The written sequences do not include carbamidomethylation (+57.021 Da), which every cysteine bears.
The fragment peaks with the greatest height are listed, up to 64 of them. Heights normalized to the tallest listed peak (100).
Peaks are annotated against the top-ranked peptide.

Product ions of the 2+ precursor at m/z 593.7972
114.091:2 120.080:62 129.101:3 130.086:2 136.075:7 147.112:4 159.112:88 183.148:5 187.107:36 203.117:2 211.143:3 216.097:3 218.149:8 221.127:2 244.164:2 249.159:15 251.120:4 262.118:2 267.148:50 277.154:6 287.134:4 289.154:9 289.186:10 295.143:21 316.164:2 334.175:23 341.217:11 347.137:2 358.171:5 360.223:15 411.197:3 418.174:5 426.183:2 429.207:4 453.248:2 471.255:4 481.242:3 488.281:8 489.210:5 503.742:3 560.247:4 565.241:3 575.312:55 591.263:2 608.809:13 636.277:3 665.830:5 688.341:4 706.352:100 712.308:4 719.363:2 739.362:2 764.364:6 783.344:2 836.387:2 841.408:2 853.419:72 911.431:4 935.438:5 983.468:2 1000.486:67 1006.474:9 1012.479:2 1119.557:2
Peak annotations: 120.080 F immonium | 129.101 y1-H2O | 130.086 y1-NH3 | 147.112 y1 | 159.112 a2 | 187.107 b2 | 216.097 internal SQ | 218.149 y2 | 267.148 internal FF-CO | 287.134 internal SQA | 289.186 y3 | 295.143 internal FF | 316.164 b3-H2O | 334.175 b3 | 347.137 internal MSQ | 358.171 internal SQAA | 360.223 y4 | 418.174 internal MSQA | 426.183 internal FFM | 453.248 a4 | 471.255 y5-NH3 | 481.242 b4 | 488.281 y5 | 575.312 y6 | 688.341 y7-H2O | 706.352 y7 | 836.387 y8-NH3 | 853.419 y8 | 983.468 y9-NH3 | 1000.486 y9
Leading candidate: SVFFMSQAAAK
Confidence: 99%
Other contenders: nothing close
Modifications: none; Formula: C54H83N13O15S; Calculated monoisotopic mass: 1185.5852 Da; Precursor error: -4.5 ppm; Explained intensity: 81%; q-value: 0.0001; Precursor neutral mass: 1185.580 Da

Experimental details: Digestion was done with trypsin. Fragment spectra were generated by HCD and measured on Orbitrap Fusion Lumos.